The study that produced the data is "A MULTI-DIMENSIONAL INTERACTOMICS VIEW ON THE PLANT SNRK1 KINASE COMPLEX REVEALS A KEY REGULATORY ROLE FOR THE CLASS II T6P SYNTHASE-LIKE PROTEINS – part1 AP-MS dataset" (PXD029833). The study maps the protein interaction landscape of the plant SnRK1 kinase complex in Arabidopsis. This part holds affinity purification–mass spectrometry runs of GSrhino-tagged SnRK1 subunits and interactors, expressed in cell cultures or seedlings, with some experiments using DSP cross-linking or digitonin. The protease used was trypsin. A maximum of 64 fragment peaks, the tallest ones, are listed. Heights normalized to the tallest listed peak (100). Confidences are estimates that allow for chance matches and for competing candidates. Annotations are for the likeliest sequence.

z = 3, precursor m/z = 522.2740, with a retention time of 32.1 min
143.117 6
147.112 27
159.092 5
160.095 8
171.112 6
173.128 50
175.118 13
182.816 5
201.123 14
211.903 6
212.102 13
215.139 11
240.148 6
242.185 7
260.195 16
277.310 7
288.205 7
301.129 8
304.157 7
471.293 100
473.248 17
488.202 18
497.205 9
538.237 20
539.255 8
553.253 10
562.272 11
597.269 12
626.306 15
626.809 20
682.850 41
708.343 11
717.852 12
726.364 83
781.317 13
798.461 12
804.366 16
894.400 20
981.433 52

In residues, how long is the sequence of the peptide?
A total of 13 residues.

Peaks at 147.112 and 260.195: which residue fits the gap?
They sit 113.083 apart, and that matches leucine or isoleucine (L/I) (residue mass 113.084).

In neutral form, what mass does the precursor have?
Computed: 1563.800 Da. Method: (m/z − 1.00728) × 3.

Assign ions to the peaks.
y1 = 147.112; y2 = 260.195; y4 = 471.293; y9++ = 562.272; y10++ = 626.306; y11++ = 682.850; y12++ = 726.364; b2 = 201.123; y2-H2O = 242.185; y12-NH3++ = 717.852; b9-NH3++ = 539.255; a2 = 173.128; int. PN = 212.102; int. DHER = 538.237; y10++ isotope = 626.809

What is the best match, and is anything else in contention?
LSIQDHERDPNLK
Estimated confidence: 99%
Close rivals: none close

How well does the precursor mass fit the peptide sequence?
Since the calculated m/z is 522.2741, the error works out to -0.2 ppm.

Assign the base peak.
m/z 471.293 is due to y4, that is, the last 4 residues (PNLK), charge 1+.

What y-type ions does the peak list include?
y1, y2, y4, y9, y10, y11 and y12.